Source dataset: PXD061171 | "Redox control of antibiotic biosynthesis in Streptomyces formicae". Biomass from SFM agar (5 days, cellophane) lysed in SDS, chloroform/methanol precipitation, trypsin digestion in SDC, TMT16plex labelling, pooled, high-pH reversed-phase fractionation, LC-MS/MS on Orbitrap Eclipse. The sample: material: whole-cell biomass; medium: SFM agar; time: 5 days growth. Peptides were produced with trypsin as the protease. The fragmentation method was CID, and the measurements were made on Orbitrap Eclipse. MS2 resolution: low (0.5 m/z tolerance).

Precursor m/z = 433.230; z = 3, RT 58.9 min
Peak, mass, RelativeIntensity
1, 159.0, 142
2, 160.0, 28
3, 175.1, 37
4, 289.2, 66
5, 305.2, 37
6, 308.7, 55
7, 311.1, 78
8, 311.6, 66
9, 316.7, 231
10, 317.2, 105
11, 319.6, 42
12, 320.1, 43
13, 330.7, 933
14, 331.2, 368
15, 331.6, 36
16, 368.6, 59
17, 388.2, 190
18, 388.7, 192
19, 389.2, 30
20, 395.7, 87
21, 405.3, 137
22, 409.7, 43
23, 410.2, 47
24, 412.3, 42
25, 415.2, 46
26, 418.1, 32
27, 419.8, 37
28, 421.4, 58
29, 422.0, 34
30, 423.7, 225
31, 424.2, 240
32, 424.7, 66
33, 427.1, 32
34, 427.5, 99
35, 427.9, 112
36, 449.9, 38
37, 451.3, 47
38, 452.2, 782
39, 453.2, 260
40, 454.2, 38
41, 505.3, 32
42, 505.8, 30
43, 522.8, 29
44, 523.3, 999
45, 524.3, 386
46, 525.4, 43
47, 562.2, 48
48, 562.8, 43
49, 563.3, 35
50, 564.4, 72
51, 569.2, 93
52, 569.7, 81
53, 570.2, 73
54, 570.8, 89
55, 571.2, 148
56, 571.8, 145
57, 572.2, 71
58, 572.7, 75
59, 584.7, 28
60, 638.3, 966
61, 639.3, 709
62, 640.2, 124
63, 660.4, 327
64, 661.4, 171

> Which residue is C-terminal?
Arginine (R)

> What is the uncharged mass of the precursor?
M = (m/z − 1.00728) × 3 = 1296.668 Da.

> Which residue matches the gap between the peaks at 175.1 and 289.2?
For a gap of 114.1, the match is asparagine (N), with residue mass 114.0.

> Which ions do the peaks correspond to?
523.3 (b2) | 638.3 (y4) | 330.7 (b3 2+) | 452.2 (y3) | 524.3 (b2 isotope) | 660.4 (b3) | 453.2 (y3 isotope) | 423.7 (y6 2+ or b4 2+) | 388.2 (y5 2+) | 661.4 (b3 isotope) | 159.0 (immonium W) | 427.5 (precursor-H2O 3+) | 289.2 (y2) | 175.1 (y1)

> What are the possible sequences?
* (tmtpro)-FAHWYNR, probability 99%